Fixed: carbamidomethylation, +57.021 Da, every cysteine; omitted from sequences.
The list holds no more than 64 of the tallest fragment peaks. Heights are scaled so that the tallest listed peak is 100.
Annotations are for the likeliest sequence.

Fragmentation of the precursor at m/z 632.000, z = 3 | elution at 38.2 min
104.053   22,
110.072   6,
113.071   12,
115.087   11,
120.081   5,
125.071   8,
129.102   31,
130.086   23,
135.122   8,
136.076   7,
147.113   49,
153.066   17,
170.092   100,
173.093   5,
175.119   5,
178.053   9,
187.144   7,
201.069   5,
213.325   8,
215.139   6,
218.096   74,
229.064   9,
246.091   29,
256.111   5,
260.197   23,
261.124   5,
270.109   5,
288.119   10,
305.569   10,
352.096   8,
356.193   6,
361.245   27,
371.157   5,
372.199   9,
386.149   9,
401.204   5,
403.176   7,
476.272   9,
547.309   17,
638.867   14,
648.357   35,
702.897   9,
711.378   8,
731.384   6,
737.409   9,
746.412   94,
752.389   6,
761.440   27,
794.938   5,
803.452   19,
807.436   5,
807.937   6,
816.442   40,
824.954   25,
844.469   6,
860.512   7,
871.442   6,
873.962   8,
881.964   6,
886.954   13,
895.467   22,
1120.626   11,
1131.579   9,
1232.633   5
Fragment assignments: 147.113 [y1 +K]; 260.197 [y2 +L]; 361.245 [y3 +T]; 476.272 [y4 +D]; 547.309 [y5 +A]; 648.357 [y6 +T]; 761.440 [y7 +L]; 860.512 [y8 +V]; 1120.626 [y10 +PY]; 638.867 [y11++ +R]; 702.897 [y12++ +Q]; 746.412 [y13++ +S]; 824.954 [y14++ +R[Deamidated]]; 246.091 [b2 +NM]; 403.176 [b3 +R[Deamidated]]; 129.102 [y1-H2O]; 130.086 [y1-NH3]; 737.409 [y13-H2O++]; 816.442 [y14-NH3++]; 881.964 [y15-NH3++]; 229.064 [b2-NH3]; 386.149 [b3-NH3]; 218.096 [a2]; 173.093 [int(TA)]; 187.144 [int(LT-CO)]; 215.139 [int(LT)]; 261.124 [int(PY)]; 270.109 [int(TAD-H2O)]; 288.119 [int(TAD)]; 372.199 [int(SQR)]; 401.204 [int(LTAD)]; 104.053 [imm. M]; 136.076 [imm. Y]
Candidate: NMR[Deamidated]SQRPYVLTADTLK
Confidence in the match: strong, 90%
Theoretical neutral mass: 1892.9778 Da
Cleavages seen: 13 of 15
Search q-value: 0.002
Neutral mass: 1892.978 Da

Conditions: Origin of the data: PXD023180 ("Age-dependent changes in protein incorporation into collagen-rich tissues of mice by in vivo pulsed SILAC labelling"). The sample was taken from Mus musculus. Sample details: treatment: pulsed SILAC heavy lysine diet. The protein sample was treated with trypsin for digestion. Which fragmentation method? HCD.